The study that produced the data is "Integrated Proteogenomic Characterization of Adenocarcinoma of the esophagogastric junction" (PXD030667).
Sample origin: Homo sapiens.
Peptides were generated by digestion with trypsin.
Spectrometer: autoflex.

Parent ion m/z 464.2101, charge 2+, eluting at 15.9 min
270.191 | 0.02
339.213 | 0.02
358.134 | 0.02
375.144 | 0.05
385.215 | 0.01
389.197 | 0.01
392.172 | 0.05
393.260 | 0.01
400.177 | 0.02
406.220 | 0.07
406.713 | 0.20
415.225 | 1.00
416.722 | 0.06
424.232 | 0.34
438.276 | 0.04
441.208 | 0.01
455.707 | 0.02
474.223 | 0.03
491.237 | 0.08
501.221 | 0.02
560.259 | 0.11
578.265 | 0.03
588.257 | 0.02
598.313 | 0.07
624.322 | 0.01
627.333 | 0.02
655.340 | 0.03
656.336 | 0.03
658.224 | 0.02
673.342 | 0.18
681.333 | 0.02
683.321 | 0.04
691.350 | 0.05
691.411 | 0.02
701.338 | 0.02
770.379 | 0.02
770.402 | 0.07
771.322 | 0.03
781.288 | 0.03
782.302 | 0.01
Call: RLS[Phospho]VC[Carbamidomethyl]GR
Confidence: very high
Other contenders: none
Mods: phosphorylation on S3 and carbamidomethylation on C5; Chemical formula: C33H63N14O13PS; Calculated mass: 926.4157 Da; Matched intensity: 58%; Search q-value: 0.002; Taxon: Homo sapiens; Neutral mass: 926.406 Da
Ion assignments: 392.172: y(3), 491.237: y(4), 771.322: y(6), 270.191: b(2), 375.144: y(3)-NH3, 560.259: y(5)-H3PO4, 673.342: y(6)-H3PO4, 339.213: b(3)-H3PO4, 438.276: b(4)-H3PO4, 598.313: b(5)-H3PO4, 655.340: b(6)-H3PO4, 415.225: parent-H3PO4^2, 455.707: parent-NH3^2